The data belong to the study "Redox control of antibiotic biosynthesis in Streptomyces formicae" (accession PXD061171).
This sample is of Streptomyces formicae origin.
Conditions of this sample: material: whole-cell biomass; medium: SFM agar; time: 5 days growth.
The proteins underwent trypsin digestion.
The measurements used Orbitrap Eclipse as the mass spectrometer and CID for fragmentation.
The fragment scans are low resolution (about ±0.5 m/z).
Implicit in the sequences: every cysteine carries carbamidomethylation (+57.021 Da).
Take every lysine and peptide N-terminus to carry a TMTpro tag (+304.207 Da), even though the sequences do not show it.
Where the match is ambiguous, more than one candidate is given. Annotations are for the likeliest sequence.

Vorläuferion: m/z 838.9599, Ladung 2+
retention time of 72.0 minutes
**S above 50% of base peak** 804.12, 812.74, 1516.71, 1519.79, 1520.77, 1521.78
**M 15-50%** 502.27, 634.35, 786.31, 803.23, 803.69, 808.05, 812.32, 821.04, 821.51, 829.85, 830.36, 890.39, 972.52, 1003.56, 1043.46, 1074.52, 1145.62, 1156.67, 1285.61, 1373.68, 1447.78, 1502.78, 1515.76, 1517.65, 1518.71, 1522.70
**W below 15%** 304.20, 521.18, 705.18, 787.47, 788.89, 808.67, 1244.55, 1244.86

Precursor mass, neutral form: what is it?
Computed: 1675.905 Da. Method: (m/z − 1.00728) × 2.

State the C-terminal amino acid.
Arginine, symbol R.

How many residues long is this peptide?
13 residues.

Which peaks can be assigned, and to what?
304.20 is y_2 +ER; 972.52 is y_9; 1043.46 is y_10 +A; 1156.67 is y_11 +L; 1285.61 is y_12 +E; 521.18 is b_2 +SE; 634.35 is b_3 +L; 890.39 is b_6 +AAN; 1003.56 is b_7 +L; 1074.52 is b_8 +A; 1145.62 is b_9 +A; 1244.55 is b_10 +V; 1373.68 is b_11 +E; 1502.78 is b_12 +E; 829.85 is p-H2O++

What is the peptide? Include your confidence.
SELAANLAAVEER (99%)